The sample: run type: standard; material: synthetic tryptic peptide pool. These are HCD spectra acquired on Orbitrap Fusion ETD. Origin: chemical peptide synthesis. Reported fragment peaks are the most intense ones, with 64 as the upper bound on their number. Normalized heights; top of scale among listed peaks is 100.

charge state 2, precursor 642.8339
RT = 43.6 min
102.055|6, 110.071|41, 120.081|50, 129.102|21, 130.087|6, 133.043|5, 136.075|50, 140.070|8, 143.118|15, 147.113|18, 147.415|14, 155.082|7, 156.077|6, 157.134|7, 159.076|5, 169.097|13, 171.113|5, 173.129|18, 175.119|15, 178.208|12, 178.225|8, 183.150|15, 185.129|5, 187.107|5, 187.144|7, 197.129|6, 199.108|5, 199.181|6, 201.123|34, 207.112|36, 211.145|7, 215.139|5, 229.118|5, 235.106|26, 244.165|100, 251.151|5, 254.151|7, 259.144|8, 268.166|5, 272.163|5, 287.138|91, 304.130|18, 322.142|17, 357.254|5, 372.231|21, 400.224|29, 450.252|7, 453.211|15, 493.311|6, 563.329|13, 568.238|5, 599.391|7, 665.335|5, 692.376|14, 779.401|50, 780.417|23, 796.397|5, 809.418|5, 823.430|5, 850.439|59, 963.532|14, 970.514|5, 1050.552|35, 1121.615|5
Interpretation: YASLASELFQR, 0.99
Modifications: none; Formula: C58H89N15O18; Theoretical neutral mass: 1283.6510 Da; Error: +1.7 ppm; Matched intensity: 42%; Bonds covered: 9 of 10; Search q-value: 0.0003; Termini: one end was not made by the enzyme; Order not shown by the fragments: F9-Q10
Fragment annotation: 102.055 immonium E, 120.081 immonium F, 136.075 immonium Y, 175.119 y1, 207.112 a2, 235.106 b2, 254.151 internal-ASL-H2O, 272.163 internal-ASL, 304.130 b3-H2O, 322.142 b3, 450.252 y3, 563.329 y4, 692.376 y5, 779.401 y6, 780.417 y6 isotope, 850.439 y7, 963.532 y8, 1050.552 y9, 1121.615 y10